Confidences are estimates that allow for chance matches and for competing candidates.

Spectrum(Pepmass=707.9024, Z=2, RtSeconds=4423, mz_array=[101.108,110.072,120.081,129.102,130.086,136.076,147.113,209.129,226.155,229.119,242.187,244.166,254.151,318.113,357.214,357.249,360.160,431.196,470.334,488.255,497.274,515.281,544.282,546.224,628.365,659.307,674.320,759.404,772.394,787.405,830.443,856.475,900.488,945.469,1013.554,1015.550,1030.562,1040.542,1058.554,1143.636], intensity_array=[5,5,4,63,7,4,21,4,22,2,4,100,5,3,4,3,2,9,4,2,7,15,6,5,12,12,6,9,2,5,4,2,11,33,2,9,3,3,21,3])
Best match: KDDKSSQIGVLPK - 90%
Modifications: none; Elemental formula: C61H107N17O21; Calculated mass: 1413.7827 Da; Precursor error: +5.3 ppm; Explained intensity: 55%; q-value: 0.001; Protein: DNA polymerase (A0A5K4F2D0); Species: Schistosoma mansoni; Order not shown by the fragments: K1-V10
Ions assigned: y2 (244.166) | y1-H2O (129.102) | y2-H2O (226.155) | b10 (1058.554) | y1 (147.113) | y1-NH3 (130.086) | a1 (101.108) | y3 (357.249) | b10-H2O (1040.542)

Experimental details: Source organism: Schistosoma mansoni. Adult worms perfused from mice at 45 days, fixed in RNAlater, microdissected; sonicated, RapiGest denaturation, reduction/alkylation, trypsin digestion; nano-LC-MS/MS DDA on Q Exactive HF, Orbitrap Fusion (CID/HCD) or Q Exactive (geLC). Sample conditions: material: esophageal fragment; time: adult, 45 days after mouse infection. Digestion was done with trypsin.